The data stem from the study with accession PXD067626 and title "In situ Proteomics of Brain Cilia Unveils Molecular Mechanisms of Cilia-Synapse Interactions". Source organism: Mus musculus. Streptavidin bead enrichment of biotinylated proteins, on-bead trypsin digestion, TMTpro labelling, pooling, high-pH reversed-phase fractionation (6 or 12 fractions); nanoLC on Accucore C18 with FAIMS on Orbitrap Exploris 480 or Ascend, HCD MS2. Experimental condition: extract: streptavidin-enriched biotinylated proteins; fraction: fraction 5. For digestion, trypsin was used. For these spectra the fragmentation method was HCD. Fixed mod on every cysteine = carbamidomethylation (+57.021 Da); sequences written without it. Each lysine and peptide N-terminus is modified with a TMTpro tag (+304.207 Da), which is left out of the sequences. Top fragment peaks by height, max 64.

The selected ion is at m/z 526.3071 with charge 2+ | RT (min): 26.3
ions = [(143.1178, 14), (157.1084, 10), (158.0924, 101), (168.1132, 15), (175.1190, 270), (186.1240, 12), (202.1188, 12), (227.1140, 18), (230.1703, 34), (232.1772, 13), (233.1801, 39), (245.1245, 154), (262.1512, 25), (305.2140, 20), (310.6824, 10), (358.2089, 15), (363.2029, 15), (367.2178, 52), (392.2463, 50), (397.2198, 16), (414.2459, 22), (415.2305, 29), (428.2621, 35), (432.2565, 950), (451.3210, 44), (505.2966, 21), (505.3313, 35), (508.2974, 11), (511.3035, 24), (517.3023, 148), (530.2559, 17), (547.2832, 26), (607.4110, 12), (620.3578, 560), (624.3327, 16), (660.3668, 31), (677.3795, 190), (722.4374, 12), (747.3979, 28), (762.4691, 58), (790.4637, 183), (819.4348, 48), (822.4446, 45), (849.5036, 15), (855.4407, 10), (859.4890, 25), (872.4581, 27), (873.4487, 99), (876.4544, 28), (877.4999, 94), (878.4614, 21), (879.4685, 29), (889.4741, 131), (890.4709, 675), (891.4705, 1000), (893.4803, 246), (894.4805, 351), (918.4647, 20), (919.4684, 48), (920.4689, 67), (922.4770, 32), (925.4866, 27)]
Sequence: SLDGLSR
Probability: 99%
Chemical formula: C38[13C]7H79N11[15N]2O15 | Monoisotopic mass: 1050.5994 Da | Precursor error: +0.2 ppm | Bond coverage: 6 of 6 | Protein's organism: Mus musculus | Measured neutral mass: 1050.600 Da
Identified fragments:
- 157.11: y1-H2O
- 158.09: y1-NH3
- 175.12: y1
- 245.12: y2-NH3
- 262.15: y2
- 305.21: tag ion
- 358.21: y3-NH3
- 392.25: b1
- 414.25: y4-H2O
- 415.23: y4-NH3
- 432.26: y4
- 505.33: b2
- 517.30: p-H2O++
- 530.26: y5-NH3
- 547.28: y5
- 620.36: b3
- 660.37: y6
- 677.38: b4
- 762.47: a5
- 790.46: b5
- 849.50: a6
- 859.49: b6-H2O
- 877.50: b6